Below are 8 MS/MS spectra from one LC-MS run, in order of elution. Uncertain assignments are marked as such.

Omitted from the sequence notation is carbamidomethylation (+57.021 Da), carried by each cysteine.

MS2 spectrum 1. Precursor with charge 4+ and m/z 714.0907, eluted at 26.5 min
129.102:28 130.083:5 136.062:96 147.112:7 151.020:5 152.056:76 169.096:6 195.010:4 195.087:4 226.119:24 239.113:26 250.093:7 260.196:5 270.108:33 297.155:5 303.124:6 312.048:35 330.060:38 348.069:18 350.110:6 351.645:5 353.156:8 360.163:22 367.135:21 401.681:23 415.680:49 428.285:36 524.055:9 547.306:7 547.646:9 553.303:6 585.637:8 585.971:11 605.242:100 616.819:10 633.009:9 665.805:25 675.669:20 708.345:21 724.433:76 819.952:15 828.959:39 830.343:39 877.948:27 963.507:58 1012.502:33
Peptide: THNHDPQPGDPNSRPSS(+79.97)PKPAQPALK
Probability: 60%
Lower-ranked matches: THNHDPQPGDPNSRPS(+79.97)SPKPAQPALK 20%; THNHDPQPGDPNS(+79.97)RPSSPKPAQPALK 15%
Protein match: Epidermal growth factor receptor kinase substrate 8-like protein 3 (EPS8L3, Q8TE67)
Residues: 429-454
Ions assigned under the best match:
y_1-H2O: 129.10
y_1: 147.11
internal-PA: 169.10
internal-PQ: 226.12
b_2: 239.11
y_2: 260.20
internal-PGD: 270.11
internal-PAQ: 297.16
b_5^2: 303.12
b_3: 353.16
internal-NHD: 367.14
b_7^2: 415.68
y_4: 428.29
y_16^3: 585.64
y_16^3 iso1: 585.97
b_5: 605.24
y_7: 724.43
y_16-H3PO4^2: 828.96
y_16^2: 877.95
y_19-H3PO4^2: 963.51
y_19^2: 1012.50

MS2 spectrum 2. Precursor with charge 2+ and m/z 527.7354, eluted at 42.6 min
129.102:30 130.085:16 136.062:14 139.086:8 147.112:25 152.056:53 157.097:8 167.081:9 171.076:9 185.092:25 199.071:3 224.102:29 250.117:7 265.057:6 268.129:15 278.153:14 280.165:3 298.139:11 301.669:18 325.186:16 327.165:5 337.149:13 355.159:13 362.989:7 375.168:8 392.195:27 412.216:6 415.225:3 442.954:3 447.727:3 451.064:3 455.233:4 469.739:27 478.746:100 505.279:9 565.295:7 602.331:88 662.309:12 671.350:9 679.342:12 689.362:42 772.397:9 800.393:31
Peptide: S(+79.97)PTSPLNMK
Probability: 95%
Intensity explained: 67%
Protein match: SWI/SNF-related matrix-associated actin-dependent regulator of chromatin subfamily A member 1 (SMARCA1, P28370)
Residues: 116-124
Ions assigned:
y_1-H2O: 129.10
y_1-NH3: 130.09
y_1: 147.11
internal-SP-CO: 157.10
b_2-H3PO4: 167.08
internal-SP: 185.09
b_2: 265.06
b_3-H3PO4: 268.13
y_2: 278.15
y_5^2: 301.67
internal-PLN: 325.19
b_4-H3PO4: 355.16
y_3-NH3: 375.17
y_3: 392.20
internal-SPLN: 412.22
precursor-H3PO4^2: 478.75
y_4: 505.28
b_6-H3PO4: 565.30
y_5: 602.33
y_6-H2O: 671.35
b_7-H3PO4: 679.34
y_6: 689.36
y_7-H2O: 772.40

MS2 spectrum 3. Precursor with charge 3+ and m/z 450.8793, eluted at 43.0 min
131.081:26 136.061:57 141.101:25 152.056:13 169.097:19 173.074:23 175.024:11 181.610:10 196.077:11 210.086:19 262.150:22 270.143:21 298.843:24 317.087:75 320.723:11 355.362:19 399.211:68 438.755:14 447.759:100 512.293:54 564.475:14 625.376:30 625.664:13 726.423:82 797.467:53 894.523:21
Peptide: AS(+79.97)SMPATLLHSR
Probability: 60%
Lower-ranked matches: ASS(+79.97)MPATLLHSR 40%
Protein match: KN motif and ankyrin repeat domain-containing protein 4 (KANK4, Q5T7N3)
Residues: 162-173
Ions assigned under the best match:
internal-PA-CO: 141.10
internal-PA: 169.10
y_2: 262.15
internal-PAT: 270.14
y_3: 399.21
y_8-H2O^2: 438.76
y_8^2: 447.76
y_4: 512.29
y_5: 625.38
y_6: 726.42
y_7: 797.47
y_8: 894.52

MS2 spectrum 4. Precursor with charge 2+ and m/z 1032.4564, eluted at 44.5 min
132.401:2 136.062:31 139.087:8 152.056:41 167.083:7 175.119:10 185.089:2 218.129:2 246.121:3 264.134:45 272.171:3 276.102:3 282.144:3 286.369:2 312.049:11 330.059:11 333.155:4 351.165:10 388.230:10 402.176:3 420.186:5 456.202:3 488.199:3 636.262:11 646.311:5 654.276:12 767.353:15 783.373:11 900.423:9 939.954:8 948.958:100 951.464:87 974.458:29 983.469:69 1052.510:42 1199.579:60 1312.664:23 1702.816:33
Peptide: S(+79.97)PPSSSEIFTPAHEENVR
Probability: 85%
Lower-ranked matches: SPPSSS(+79.97)EIFTPAHEENVR 10%
Intensity explained: 72%
Protein match: Mapk-regulated corepressor-interacting protein 1 (MCRIP1, C9JLW8)
Residues: 21-38
Ions assigned under the best match:
b_2-H3PO4: 167.08
y_1: 175.12
b_3-H3PO4: 264.13
internal-PPS: 282.14
b_4-H3PO4: 351.17
y_3: 388.23
internal-PSSSE: 488.20
y_5: 646.31
b_7-H3PO4: 654.28
b_8-H3PO4: 767.35
y_6: 783.37
y_16^2: 900.42
y_17-H2O^2: 939.95
y_17^2: 948.96
y_8: 951.46
precursor-H3PO4^2: 983.47
y_9: 1052.51
y_10: 1199.58
y_11: 1312.66

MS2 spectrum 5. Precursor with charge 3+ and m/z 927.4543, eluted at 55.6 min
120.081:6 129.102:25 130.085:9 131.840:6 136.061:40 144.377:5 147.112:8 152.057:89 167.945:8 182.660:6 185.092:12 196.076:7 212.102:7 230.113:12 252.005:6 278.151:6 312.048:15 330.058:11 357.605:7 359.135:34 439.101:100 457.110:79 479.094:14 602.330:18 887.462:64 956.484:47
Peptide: QTELFAHFIQPSAQKS(+79.97)PTSPLNMK
Probability: 85%
Intensity explained: 32%
Protein match: SWI/SNF-related matrix-associated actin-dependent regulator of chromatin subfamily A member 1 (SMARCA1, P28370)
Residues: 101-124
Ions assigned:
Imm-F: 120.08
y_1-H2O: 129.10
y_1-NH3: 130.09
y_1: 147.11
b_2-H2O: 212.10
b_2: 230.11
y_2: 278.15
y_5: 602.33
y_8: 887.46
y_9-H3PO4: 956.48

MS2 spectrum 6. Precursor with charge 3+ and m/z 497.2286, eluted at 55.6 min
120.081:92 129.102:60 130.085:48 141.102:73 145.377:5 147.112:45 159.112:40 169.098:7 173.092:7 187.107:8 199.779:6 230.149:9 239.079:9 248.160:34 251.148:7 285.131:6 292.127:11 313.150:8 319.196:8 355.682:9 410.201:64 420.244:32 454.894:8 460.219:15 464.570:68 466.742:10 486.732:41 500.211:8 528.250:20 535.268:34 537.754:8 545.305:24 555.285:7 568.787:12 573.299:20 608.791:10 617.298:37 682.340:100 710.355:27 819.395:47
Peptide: S(+79.97)VSGFLHFDTATK
Probability: 70%
Lower-ranked matches: SVS(+79.97)GFLHFDTATK 25%
Protein match: Nuclear pore complex protein Nup205 (NUP205, Q92621)
Residues: 1165-1177
Ions assigned under the best match:
Imm-F: 120.08
y_1-H2O: 129.10
y_1-NH3: 130.09
y_1: 147.11
internal-VS-CO: 159.11
b_2-H3PO4: 169.10
internal-TA: 173.09
internal-VS: 187.11
y_2-H2O: 230.15
a_2: 239.08
y_2: 248.16
internal-LH: 251.15
internal-HF: 285.13
internal-SGF: 292.13
b_4-H3PO4: 313.15
y_3: 319.20
b_7-H3PO4^2: 355.68
y_7^2: 410.20
y_4: 420.24
b_5-H3PO4: 460.22
precursor-H3PO4^3: 464.57
y_8^2: 466.74
b_9-H3PO4^2: 486.73
y_5: 535.27
y_10^2: 568.79
b_6-H3PO4: 573.30
y_6: 682.34
b_7-H3PO4: 710.36
y_7: 819.40

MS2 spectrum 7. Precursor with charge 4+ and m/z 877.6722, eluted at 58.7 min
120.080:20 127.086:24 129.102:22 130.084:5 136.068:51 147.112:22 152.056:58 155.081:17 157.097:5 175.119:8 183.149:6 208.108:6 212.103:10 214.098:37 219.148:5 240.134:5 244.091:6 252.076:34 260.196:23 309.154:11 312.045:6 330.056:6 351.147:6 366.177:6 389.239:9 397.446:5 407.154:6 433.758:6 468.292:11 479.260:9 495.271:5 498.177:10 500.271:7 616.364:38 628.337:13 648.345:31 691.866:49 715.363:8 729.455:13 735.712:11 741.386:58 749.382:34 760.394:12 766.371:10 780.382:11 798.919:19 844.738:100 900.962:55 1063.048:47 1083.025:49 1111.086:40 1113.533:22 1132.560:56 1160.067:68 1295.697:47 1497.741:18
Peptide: KEELGASS(+79.97)PSYGPPNLGFVDSPSSGTHLGGLELK
Probability: 65%
Lower-ranked matches: KEELGASSPSY(+79.97)GPPNLGFVDSPSSGTHLGGLELK 20%; KEELGASSPS(+79.97)YGPPNLGFVDSPSSGTHLGGLELK 10%
Protein match: Histone-lysine N-methyltransferase 2D (KMT2D, O14686)
Residues: 2289-2322
Ions assigned under the best match:
Imm-F: 120.08
internal-GP-CO: 127.09
y_1-H2O: 129.10
y_1-NH3: 130.08
y_1: 147.11
internal-GP: 155.08
internal-PN: 212.10
b_2-H2O: 240.13
y_2: 260.20
internal-PPN: 309.15
internal-GPPN: 366.18
y_3: 389.24
y_8^2: 433.76
internal-PPNLG: 479.26
b_4: 500.27
y_6: 616.36
b_6: 628.34
y_13^2: 648.35
y_14^2: 691.87
b_7: 715.36
y_7: 729.46
y_22^3: 741.39
y_15^2: 749.38
y_23^3: 760.39
y_16^2: 798.92
y_18^2: 900.96
y_21^2: 1063.05
y_13: 1295.70
y_15: 1497.74

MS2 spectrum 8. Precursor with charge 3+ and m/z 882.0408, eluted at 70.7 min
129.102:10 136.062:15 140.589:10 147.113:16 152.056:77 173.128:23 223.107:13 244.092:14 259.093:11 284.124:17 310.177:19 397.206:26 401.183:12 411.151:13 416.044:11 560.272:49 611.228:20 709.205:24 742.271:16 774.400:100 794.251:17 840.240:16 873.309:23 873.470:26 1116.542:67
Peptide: SLPGES(+79.97)EEMMEEVDQVTLYSYK
Probability: 45%
Lower-ranked matches: S(+79.97)LPGESEEMMEEVDQVTLYSYK 45%
Protein match: Inter-alpha-trypsin inhibitor heavy chain H2 (ITIH2, P19823)
Residues: 55-76
Ions assigned under the best match:
y_1-H2O: 129.10
y_1: 147.11
a_2: 173.13
internal-DQ: 244.09
internal-EE: 259.09
internal-PGE: 284.12
y_2: 310.18
y_3: 397.21
y_4: 560.27
internal-PGES(+79.97)EE: 709.21
y_6: 774.40
y_7: 873.47
y_9: 1116.54

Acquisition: Sample species: Homo sapiens. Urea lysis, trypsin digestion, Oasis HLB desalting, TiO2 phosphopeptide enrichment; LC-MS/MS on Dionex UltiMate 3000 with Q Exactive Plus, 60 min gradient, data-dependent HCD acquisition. Recorded for this sample: material: cancer cell line. Digestion enzyme: trypsin. The instrument in this experiment was Q Exactive Plus.